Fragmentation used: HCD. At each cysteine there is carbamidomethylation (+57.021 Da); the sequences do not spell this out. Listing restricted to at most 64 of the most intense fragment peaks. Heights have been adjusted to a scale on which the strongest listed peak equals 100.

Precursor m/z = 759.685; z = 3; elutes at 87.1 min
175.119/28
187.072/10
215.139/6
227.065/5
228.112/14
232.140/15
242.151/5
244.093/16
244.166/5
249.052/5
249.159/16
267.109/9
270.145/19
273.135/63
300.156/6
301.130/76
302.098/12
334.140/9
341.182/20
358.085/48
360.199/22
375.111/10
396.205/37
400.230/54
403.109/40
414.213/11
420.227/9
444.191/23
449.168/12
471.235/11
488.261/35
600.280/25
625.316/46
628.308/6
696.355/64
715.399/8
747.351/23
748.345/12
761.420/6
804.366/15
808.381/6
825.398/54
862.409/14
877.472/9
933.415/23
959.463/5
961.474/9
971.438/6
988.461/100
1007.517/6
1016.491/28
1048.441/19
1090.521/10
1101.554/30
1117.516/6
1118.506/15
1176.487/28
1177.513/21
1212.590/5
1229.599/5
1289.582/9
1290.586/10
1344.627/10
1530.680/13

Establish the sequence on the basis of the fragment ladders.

Taking the precursor at m/z 759.685 with its charge of 3+, we get a neutral mass of 2276.033 Da.

With water plus a proton (19.018) as the starting point, the y ladder from the C-terminus reads:
y1 175.119: +156.101 = R
y2 232.140: +57.021 = G
y3 360.199: +128.059 = Q
y4 488.261: +128.062 = Q
y5 625.316: +137.055 = H
y6 696.355: +71.039 = A
y7 825.398: +129.043 = E
y8 988.461: +163.063 = Y
y9 1101.554: +113.093 = L/I
y10 1229.599: +128.045 = Q
y11 1344.627: +115.028 = D
y13 1530.680: +186.053 = a gap that may be A + D, or E + G (this step gives no order)
Delta mass, final y ion to intact peptide (MH+): 746.36 = a gap (residues unknown)

b ions in order from the N-terminus, measured from a proton (1.007):
b2 301.130: +300.123 = a gap that may be H + Y, or N + W (this step gives no order)
b3 414.213: +113.083 = L/I
b4 471.235: +57.022 = G
b5 600.280: +129.045 = E
b6 747.351: +147.071 = F
b7 804.366: +57.015 = G
b8 933.415: +129.049 = E
b9 1048.441: +115.026 = D
b10 1176.487: +128.046 = Q
b11 1289.582: +113.095 = L/I

Together the steps give <gap 300.123>LGEFGEDQLYEAHQQGR, with each open stretch written as its mass. I and L are not distinguished.

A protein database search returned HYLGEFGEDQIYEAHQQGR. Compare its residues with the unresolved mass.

HY weighs 300.122, for the gap of 300.123.
Peptide mass: 2276.025 Da (calculated).

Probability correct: 99%
Interpreted peaks: 175.119 is y1, 187.072 is int. GE, 232.140 is y2, 242.151 is int. QI, 244.093 is int. DQ, 273.135 is a2, 300.156 is int. LGE, 301.130 is b2, 302.098 is int. GED, 334.140 is int. GEF, 360.199 is y3, 396.205 is b3-H2O, 414.213 is b3, 449.168 is int. FGED, 471.235 is b4, 488.261 is y4, 600.280 is b5, 625.316 is y5, 696.355 is y6, 747.351 is b6, 804.366 is b7, 808.381 is y7-NH3, 825.398 is y7, 933.415 is b8, 971.438 is y8-NH3, 988.461 is y8, 1048.441 is b9, 1101.554 is y9, 1176.487 is b10, 1212.590 is y10-NH3, 1229.599 is y10, 1289.582 is b11, 1290.586 is b11 13C, 1344.627 is y11, 1530.680 is y13